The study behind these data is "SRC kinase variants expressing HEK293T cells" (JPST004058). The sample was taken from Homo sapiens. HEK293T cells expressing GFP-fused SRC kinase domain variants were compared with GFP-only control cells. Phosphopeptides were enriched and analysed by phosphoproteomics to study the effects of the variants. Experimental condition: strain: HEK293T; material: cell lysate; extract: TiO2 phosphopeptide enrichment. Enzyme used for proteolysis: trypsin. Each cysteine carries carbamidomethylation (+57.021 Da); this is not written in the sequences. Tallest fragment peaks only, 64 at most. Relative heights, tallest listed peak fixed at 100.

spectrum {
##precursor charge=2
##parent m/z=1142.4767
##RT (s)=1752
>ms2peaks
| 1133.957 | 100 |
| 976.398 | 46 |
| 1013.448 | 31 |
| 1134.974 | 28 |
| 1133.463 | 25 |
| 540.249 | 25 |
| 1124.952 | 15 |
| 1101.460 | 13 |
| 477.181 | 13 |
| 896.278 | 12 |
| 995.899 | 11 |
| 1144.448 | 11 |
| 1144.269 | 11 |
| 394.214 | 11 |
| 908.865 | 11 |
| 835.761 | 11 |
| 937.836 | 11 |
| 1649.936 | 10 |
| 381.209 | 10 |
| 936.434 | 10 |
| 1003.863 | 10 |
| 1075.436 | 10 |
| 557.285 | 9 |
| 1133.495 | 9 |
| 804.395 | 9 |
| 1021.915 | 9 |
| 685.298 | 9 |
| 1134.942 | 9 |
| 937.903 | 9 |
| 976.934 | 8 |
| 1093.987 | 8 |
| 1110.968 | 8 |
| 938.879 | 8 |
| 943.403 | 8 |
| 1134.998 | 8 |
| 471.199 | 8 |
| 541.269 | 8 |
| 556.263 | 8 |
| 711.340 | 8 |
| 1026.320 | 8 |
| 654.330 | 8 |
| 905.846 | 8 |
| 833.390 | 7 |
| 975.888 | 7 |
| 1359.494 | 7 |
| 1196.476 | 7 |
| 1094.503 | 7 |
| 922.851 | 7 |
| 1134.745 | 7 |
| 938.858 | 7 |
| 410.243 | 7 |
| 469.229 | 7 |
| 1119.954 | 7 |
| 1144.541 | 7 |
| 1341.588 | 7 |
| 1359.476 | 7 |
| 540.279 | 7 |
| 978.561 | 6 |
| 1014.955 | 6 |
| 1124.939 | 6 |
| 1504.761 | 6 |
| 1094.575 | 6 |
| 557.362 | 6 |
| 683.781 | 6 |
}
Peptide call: QPAIM[Oxidation]PGQSYGLEDGSCSY[Phospho]K, probability 0.55; alternatively QPAIM[Oxidation]PGQSYGLEDGSCS[Phospho]YK, probability 0.25; alternatively QPAIM[Oxidation]PGQSYGLEDGS[Phospho]CSYK, probability 0.10
Taxon: Homo sapiens
Interpreted peaks, taking the likeliest candidate: y3 477.181, y7 896.278, y16++ 937.836, b4 410.243, b5 557.285, b6 654.330, b7 711.340, b5-NH3 540.249, parent-H2O++ 1133.463, parent-NH3++ 1133.957